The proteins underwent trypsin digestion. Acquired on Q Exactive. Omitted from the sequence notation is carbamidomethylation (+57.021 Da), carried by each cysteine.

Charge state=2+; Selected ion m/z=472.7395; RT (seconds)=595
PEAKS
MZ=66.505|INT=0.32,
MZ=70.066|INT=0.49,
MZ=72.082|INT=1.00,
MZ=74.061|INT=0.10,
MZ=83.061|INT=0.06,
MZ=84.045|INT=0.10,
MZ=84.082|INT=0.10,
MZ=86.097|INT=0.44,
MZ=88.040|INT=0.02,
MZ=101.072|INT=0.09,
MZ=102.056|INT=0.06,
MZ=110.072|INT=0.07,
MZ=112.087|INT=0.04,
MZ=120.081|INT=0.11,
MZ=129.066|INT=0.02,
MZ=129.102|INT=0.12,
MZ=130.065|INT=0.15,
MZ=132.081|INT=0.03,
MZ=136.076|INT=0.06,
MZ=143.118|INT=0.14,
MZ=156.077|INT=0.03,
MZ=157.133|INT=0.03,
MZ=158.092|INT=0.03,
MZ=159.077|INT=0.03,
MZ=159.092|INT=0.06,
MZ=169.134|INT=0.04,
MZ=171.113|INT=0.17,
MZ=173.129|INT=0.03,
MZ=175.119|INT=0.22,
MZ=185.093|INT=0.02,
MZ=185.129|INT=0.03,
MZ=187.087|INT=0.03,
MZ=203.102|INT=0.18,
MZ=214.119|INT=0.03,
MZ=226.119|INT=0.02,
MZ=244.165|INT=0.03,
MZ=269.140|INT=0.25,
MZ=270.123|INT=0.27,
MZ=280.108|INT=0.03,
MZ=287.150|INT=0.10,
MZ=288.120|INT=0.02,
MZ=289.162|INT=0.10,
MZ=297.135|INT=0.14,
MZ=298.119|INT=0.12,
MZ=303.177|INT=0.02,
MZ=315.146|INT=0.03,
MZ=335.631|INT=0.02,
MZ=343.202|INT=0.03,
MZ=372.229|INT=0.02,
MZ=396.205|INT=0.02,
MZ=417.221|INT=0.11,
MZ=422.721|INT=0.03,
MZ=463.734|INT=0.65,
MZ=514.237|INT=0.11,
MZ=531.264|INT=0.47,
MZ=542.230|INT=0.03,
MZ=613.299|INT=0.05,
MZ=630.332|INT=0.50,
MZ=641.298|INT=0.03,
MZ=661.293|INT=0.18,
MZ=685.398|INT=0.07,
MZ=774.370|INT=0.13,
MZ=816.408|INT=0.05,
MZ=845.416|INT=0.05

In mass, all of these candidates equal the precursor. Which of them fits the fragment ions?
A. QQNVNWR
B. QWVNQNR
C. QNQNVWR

B
b and y ions that find a matching peak: 2 for A, 7 for B and 2 for C.

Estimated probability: 99%
Peak labels:
y1+: 175.12
y2+: 289.16
y3+: 417.22
y4+: 531.26
y5+: 630.33
y6+: 816.41
b2+: 315.15
y1-NH3+: 158.09
y4-NH3+: 514.24
b2-H2O+: 297.14
b2-NH3+: 298.12
b3-H2O+: 396.21
a1+: 101.07
a2+: 287.15
prec-H2O++: 463.73
int VN: 214.12
Imm-V: 72.08
Imm-Q-NH3: 84.05
Imm-R-NH3: 112.09
Imm-W: 159.09